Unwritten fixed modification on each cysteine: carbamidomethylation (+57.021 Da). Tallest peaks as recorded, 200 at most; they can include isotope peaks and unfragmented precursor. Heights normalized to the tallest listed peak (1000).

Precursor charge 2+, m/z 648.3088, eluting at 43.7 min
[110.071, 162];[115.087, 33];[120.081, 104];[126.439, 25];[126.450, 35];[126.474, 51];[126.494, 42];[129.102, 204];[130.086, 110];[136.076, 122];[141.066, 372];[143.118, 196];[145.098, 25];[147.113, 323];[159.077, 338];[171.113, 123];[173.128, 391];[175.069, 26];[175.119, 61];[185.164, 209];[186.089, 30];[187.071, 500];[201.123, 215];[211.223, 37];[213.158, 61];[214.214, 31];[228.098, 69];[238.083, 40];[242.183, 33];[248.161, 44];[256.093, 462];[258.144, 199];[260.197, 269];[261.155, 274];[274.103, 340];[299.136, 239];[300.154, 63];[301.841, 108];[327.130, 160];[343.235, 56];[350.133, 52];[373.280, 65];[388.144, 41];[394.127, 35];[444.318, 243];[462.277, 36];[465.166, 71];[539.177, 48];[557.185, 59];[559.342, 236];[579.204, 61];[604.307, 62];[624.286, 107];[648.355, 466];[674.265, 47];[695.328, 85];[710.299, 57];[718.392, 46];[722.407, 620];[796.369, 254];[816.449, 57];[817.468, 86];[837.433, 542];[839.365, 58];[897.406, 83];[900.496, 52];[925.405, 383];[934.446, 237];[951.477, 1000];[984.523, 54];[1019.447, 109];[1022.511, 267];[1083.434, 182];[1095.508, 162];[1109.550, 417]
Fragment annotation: 147.113 y1 | 260.197 y2 | 373.280 y3 | 444.318 y4 | 559.342 y5 | 722.407 y6 | 837.433 y7 | 951.477 y8 | 1022.511 y9 | 1109.550 y10 | 187.071 b2 | 274.103 b3 | 129.102 y1-H2O | 130.086 y1-NH3 | 934.446 y8-NH3 | 256.093 b3-H2O | 327.130 b4-H2O | 557.185 b6-NH3 | 159.077 a2 | 186.089 int AN | 300.154 int DAL | 350.133 int YDA | 388.144 int DSAN | 394.127 int DYD | 136.076 imm(Y)
Candidates: {"ADSANDYDALLK": "99%"}
Modifications: none
Molecular formula: C55H86N14O22
Monoisotopic mass: 1294.6041 Da
Mass error: -0.8 ppm
Bond coverage: 10 of 11
Protein: NAD-dependent epimerase/dehydratase domain-containing protein (SMACR_08813, A0A8S8ZDX6)
Protein positions: 49-60
Taxon: Sordaria macrospora
Observed mass: 1294.603 Da
Specificity: one end was not made by the enzyme
Residues the ladder does not order: A1-D2

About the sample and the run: Sample organism: Sordaria macrospora. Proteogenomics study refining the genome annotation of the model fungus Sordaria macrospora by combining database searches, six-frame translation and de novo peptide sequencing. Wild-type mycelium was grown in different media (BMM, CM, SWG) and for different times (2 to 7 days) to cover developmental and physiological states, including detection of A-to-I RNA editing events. The sample: strain: R19027 (wild type); genotype: wild type; genome: PRJNA391581; material: mycelium; time: 7 days; medium: BMM liquid medium; method: trypsin digestion, pH 8. Enzyme used for proteolysis: trypsin.